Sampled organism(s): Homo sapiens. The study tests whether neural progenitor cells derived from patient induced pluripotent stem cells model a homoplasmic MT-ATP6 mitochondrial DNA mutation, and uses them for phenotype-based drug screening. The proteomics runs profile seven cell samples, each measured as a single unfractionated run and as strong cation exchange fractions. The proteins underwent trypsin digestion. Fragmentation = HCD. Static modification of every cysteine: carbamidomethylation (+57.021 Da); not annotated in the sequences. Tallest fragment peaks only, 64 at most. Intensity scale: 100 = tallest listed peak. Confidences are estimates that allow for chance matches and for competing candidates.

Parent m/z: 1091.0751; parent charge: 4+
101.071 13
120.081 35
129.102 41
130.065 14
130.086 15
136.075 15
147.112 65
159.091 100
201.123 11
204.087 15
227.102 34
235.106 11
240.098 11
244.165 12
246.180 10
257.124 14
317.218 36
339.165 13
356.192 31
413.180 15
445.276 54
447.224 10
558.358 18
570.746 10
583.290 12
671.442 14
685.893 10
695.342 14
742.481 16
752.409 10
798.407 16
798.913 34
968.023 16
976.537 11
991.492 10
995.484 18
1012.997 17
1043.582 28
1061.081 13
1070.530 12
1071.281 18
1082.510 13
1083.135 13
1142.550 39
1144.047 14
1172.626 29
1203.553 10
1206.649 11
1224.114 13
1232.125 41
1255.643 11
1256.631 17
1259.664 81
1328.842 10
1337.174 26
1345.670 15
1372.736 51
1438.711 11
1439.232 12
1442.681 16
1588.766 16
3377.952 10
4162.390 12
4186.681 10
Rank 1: QQVPFAKPLPTFAKPTAEPGQDNPEWLISEDWALLQAVK with an M+1 precursor 75% or QQVPFAKPLPTFAKPTAEPGQDN[Deamidated]PEWLISEDWALLQAVK 5% or QQVPFAKPLPTFAKPTAEPGQ[Deamidated]DNPEWLISEDWALLQAVK 5%
From protein: E1A-binding protein p400 (EP400, Q96L91) | Position in protein: 2343-2381 | Protein's organism: Homo sapiens | Measured neutral mass: 4360.271 Da (M+1 peak)
Peak assignments for the leading candidate: 101.071 -> a1; 120.081 -> Imm-F; 129.102 -> y1-H2O; 130.086 -> y1-NH3; 147.112 -> y1; 159.091 -> Imm-W; 201.123 -> IS internal; 227.102 -> EP internal; 240.098 -> b2-NH3; 246.180 -> y2; 257.124 -> b2; 317.218 -> y3; 339.165 -> b3-NH3; 356.192 -> b3; 413.180 -> PEW internal; 445.276 -> y4; 558.358 -> y5; 583.290 -> b5-NH3; 671.442 -> y6; 742.481 -> y7; 968.023 -> b18-NH3^2; 976.537 -> b18^2; 1043.582 -> y9; 1172.626 -> y10; 1232.125 -> b23^2; 1259.664 -> y11; 1372.736 -> y12